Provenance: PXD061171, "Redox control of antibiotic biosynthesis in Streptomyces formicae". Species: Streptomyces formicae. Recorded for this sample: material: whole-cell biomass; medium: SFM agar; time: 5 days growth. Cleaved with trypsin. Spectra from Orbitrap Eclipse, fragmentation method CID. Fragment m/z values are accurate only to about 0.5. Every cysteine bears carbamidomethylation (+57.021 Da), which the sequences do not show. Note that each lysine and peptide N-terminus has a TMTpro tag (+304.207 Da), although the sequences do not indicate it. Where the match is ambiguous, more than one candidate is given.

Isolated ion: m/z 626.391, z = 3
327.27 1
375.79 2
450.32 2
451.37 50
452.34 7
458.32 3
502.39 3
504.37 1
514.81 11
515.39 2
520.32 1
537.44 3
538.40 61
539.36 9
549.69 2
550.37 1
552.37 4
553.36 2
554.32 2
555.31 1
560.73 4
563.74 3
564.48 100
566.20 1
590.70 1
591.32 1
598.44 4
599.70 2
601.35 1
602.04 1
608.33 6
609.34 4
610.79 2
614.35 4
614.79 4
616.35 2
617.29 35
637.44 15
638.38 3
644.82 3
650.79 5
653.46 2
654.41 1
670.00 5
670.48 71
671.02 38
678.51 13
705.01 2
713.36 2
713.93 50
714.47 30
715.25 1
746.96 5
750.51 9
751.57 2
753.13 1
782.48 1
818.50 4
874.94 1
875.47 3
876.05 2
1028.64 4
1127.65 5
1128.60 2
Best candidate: DLLGDPLVLVSK, 99%
Formula: C74[13C]14H151N15[15N]4O24 | Backbone bonds with an ion: 8 of 11 | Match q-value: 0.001 | Protein: Macromolecule metabolism, macromolecule synthesis, modification, proteins and peptides-translation and modification (KY5_0511, A0A291Q1C8) | Residues: 105-116 | Measured neutral mass: 1876.151 Da
Matched peaks: 451.37 [y1], 452.34 [y1 isotope], 458.32 [b6++], 514.81 [b7++], 538.40 [y2], 539.36 [y2 isotope], 564.48 [b8++], 616.35 [y9++], 637.44 [y3], 638.38 [y3 isotope], 670.48 [b10++], 705.01 [b11-H2O++], 713.93 [b11++], 750.51 [y4], 751.57 [y4 isotope], 818.50 [b5], 1028.64 [b7], 1127.65 [b8], 1128.60 [b8 isotope]